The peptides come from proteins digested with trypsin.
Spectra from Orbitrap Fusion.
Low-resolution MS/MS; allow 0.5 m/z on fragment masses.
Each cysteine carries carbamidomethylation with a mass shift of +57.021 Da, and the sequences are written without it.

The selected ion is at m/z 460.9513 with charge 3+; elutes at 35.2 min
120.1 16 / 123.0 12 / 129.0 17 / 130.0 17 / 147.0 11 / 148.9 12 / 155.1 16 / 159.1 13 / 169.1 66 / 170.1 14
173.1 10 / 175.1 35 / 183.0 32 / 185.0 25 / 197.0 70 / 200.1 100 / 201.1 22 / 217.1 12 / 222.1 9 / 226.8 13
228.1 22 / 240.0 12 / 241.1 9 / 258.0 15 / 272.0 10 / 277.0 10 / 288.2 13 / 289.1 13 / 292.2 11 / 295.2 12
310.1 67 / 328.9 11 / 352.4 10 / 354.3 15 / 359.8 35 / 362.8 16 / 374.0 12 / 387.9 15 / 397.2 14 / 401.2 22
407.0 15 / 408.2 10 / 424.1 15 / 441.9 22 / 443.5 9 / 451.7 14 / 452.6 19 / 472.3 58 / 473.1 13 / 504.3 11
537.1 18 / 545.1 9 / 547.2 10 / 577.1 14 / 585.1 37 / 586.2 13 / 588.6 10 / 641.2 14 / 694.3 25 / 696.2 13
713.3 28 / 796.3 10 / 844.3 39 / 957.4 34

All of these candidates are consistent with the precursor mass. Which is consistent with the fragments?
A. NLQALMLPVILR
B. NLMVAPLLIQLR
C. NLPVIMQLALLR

Chosen: C (NLPVIMQLALLR).

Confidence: very strong, 99%
Ions assigned: 175.1 (y(1)) | 200.1 (a(2)) | 228.1 (b(2)) | 288.2 (y(2)) | 401.2 (y(3)) | 424.1 (b(4)) | 472.3 (y(4)) | 537.1 (b(5)) | 547.2 (b(10)^2) | 585.1 (y(5)) | 586.2 (y(5) M+1) | 713.3 (y(6)) | 796.3 (b(7)) | 844.3 (y(7)) | 957.4 (y(8))